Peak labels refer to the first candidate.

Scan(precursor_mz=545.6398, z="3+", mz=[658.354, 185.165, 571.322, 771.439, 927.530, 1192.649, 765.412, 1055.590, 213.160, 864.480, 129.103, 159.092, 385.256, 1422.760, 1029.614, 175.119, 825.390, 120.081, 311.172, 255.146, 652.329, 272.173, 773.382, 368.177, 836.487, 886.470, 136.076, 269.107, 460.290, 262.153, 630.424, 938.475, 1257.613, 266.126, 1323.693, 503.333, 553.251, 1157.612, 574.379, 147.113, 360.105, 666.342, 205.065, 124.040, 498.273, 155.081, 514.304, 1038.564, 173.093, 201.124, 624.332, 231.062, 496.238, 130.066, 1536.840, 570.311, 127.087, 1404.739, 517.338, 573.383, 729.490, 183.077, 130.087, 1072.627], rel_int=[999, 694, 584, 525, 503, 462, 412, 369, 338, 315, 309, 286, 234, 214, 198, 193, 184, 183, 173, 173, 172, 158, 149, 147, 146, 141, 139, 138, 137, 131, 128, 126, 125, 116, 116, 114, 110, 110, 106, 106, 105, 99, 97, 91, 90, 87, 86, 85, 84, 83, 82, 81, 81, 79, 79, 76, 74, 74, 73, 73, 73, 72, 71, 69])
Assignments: y1 = 175.119, y2 = 272.173, y3 = 385.256, y4 = 514.304, y5 = 571.322, y6 = 658.354, y7 = 771.439, y9 = 927.530, y10 = 1055.590, y11 = 1192.649, y12 = 1323.693, y13 = 1422.760, b2 = 213.160, b7 = 765.412, b8 = 864.480, y2-NH3 = 255.146, y10-NH3 = 1038.564, y13-H2O = 1404.739, a2 = 185.165, a8 = 836.487, internal-LS = 201.124, internal-HQ = 266.126, internal-MH = 269.107, internal-VMH = 368.177, internal-VMHQ = 496.238
Best candidate: VLVMHQGVLSGELPR (confidence 99%)
Modified residues: none
Chemical formula: C72H123N21O20S
Monoisotopic mass: 1633.8974 Da
Mass error: +0.1 ppm
Cleavages seen: 13 of 14
Neutral mass: 1633.898 Da

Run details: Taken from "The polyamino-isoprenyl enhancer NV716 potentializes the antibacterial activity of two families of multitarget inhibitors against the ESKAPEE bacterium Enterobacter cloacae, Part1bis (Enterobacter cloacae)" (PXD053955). Sampled organism(s): Enterobacter cloacae. Sample details: strain: ATCC 23355; material: cell lysate; extract: streptavidin enrichment of click-labelled proteins. Protease: trypsin. Instrument used: Q Exactive Plus. Peaks come from MaxQuant's processed lists, in which most multiply charged fragments are given as 1+.